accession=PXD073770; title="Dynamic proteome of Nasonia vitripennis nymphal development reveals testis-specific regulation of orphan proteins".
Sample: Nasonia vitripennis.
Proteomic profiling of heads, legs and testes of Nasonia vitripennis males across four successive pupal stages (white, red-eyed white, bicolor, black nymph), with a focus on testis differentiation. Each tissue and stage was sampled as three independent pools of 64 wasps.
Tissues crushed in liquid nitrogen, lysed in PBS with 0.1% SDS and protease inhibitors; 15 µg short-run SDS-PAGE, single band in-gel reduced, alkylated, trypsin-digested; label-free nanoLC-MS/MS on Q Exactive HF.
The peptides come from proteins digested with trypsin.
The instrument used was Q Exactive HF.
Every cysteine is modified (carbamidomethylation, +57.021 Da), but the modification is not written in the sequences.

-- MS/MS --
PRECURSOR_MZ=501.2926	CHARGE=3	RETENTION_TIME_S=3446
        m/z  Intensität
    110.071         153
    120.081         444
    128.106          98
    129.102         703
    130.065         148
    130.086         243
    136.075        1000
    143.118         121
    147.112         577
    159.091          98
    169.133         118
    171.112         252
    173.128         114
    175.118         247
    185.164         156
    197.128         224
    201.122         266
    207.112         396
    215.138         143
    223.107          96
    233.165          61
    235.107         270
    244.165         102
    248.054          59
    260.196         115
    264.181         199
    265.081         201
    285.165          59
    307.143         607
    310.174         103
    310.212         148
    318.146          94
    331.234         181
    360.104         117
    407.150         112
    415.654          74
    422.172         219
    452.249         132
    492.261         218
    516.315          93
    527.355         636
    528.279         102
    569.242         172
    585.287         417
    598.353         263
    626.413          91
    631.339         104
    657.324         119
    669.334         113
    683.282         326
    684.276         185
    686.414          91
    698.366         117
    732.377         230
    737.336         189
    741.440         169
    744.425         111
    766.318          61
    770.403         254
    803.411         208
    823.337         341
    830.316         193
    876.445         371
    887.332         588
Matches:
1. KIIDAGYDVPVLAK [90%]
Modified residues: none | Formula: C70H116N16O20 | Monoisotopic mass: 1500.8552 Da | Mass error: +0.5 ppm | Share of listed intensity explained: 35% | From protein: Chitinase (A0A7M7QHC3) | Protein's organism: Nasonia vitripennis | Precursor neutral mass: 1500.856 Da | Residues whose order the peaks leave open: K1-G6, P10-V11, L12-A13
Assignments: 147.112: y1 | 331.234: y3 | 527.355: y5 | 264.181: y5²⁺ | 741.440: y7 | 598.353: b6 | 876.445: b8 | 129.102: y1-H2O | 130.086: y1-NH3 | 201.122: y2-NH3 | 169.133: b3-H2O²⁺ | 528.279: b10-NH3²⁺ | 310.212: int(PVL) | 136.075: Y immonium